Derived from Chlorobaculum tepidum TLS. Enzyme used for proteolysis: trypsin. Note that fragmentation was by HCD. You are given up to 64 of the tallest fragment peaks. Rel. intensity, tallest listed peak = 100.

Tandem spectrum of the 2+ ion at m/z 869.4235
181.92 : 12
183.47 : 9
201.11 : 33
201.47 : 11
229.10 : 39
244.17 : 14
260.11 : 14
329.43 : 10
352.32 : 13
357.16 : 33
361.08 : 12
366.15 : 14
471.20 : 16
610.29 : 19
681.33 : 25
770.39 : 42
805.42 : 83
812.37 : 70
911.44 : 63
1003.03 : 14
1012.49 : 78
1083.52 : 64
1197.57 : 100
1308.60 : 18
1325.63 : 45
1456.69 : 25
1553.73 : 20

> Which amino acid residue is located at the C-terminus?
Arginine, i.e. R.

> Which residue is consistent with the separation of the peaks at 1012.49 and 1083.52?
Gap of 71.03 observed, consistent with residue mass 71.04 for alanine (A).

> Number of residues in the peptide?
Length: 16 residues.

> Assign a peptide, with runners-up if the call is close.
LAPMQNATVMAYNASR
Assignment confidence: 99%
Alternatives: none

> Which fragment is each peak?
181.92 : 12 ?
183.47 : 9 ?
201.11 : 33 PM-CO internal
201.47 : 11 ?
229.10 : 39 PM internal
244.17 : 14 ?
260.11 : 14 MQ internal
329.43 : 10 ?
352.32 : 13 ?
357.16 : 33 PMQ internal
361.08 : 12 ?
366.15 : 14 MAY internal
471.20 : 16 PMQN internal
610.29 : 19 y5
681.33 : 25 y6
770.39 : 42 ?
805.42 : 83 ?
812.37 : 70 y7
911.44 : 63 y8
1003.03 : 14 ?
1012.49 : 78 y9
1083.52 : 64 y10
1197.57 : 100 y11
1308.60 : 18 y12-NH3
1325.63 : 45 y12
1456.69 : 25 ?
1553.73 : 20 y14

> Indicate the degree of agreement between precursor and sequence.
From the calculated m/z, 869.4242, an error of -0.8 ppm follows.